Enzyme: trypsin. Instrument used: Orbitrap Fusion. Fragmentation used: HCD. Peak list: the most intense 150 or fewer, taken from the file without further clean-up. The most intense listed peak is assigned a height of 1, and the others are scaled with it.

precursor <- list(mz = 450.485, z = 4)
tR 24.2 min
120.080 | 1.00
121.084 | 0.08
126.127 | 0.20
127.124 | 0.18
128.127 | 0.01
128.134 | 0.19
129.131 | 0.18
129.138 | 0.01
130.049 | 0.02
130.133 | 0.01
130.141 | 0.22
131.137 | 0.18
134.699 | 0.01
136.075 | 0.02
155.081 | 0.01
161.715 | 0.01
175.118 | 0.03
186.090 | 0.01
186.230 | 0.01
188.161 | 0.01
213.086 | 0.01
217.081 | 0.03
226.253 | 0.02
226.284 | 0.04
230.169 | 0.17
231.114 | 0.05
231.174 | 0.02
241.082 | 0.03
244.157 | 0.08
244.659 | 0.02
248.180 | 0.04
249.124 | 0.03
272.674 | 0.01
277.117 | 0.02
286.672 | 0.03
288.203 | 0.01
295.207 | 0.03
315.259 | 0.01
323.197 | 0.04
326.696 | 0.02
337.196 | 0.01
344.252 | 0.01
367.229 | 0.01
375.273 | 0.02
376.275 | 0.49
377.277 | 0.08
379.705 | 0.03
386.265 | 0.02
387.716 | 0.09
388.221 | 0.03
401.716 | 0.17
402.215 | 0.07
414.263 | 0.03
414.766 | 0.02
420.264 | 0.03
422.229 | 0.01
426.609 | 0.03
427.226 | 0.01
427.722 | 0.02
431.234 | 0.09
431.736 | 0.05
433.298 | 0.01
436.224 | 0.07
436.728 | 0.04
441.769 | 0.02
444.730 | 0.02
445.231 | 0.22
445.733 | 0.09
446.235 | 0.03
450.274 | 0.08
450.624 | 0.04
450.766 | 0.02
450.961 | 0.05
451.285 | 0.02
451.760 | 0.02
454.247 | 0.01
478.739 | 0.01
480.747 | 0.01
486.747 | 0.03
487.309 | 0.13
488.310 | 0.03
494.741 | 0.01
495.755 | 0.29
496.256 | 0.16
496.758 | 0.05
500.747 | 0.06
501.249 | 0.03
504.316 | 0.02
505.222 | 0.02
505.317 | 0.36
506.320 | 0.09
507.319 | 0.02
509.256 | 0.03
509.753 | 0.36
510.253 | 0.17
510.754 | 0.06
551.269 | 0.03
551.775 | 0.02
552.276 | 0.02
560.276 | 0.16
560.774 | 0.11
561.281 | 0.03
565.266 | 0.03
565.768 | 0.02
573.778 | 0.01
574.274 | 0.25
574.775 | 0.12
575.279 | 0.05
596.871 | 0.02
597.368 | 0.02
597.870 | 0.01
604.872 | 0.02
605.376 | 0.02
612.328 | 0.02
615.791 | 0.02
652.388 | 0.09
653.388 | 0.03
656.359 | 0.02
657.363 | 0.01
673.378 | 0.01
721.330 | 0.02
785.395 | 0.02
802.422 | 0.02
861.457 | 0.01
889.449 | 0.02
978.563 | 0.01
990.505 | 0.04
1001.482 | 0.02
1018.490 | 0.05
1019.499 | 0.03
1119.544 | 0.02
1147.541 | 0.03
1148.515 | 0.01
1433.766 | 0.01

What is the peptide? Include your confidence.
(+229.16)-RGETESEEFEK(+229.16) [0.99]

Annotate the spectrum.
120.08 imm(F), 121.08 imm(F) isotope, 126.13 tag reporter, 127.12 tag reporter, 128.13 tag reporter, 128.13 tag reporter, 129.13 tag reporter, 129.14 tag reporter, 130.13 tag reporter, 130.14 tag reporter, 131.14 tag reporter, 217.08 internal-ES, 230.17 cleaved tag, 231.17 cleaved tag isotope, 244.16 y2-H2O++, 244.66 y2-H2O++ isotope, 249.12 internal-EF-CO, 277.12 internal-EF, 286.67 b3++, 326.70 y3++, 337.20 b4++, 376.28 y1, 377.28 y1 isotope, 386.27 b1, 401.72 b5++, 402.22 b5++ isotope, 436.22 b6-H2O++, 436.73 b6-H2O++ isotope, 445.23 b6++, 445.73 b6++ isotope, 446.24 b6++ 2nd isotope, 487.31 y2-H2O, 488.31 y2-H2O isotope, 500.75 b7-H2O++, 501.25 b7-H2O++ isotope, 505.32 y2, 506.32 y2 isotope, 507.32 y2 2nd isotope, 509.75 b7++, 510.25 b7++ isotope, 510.75 b7++ 2nd isotope, 565.27 b8-H2O++, 565.77 b8-H2O++ isotope, 574.27 b8++, 574.78 b8++ isotope, 575.28 b8++ 2nd isotope, 652.39 y3, 653.39 y3 isotope, 656.36 b4-NH3, 657.36 b4-NH3 isotope, 673.38 b4, 785.40 b5-NH3, 802.42 b5, 861.46 a6, 889.45 b6, 990.51 a7, 1001.48 b7-NH3, 1018.49 b7, 1019.50 b7 isotope, 1119.54 a8, 1147.54 b8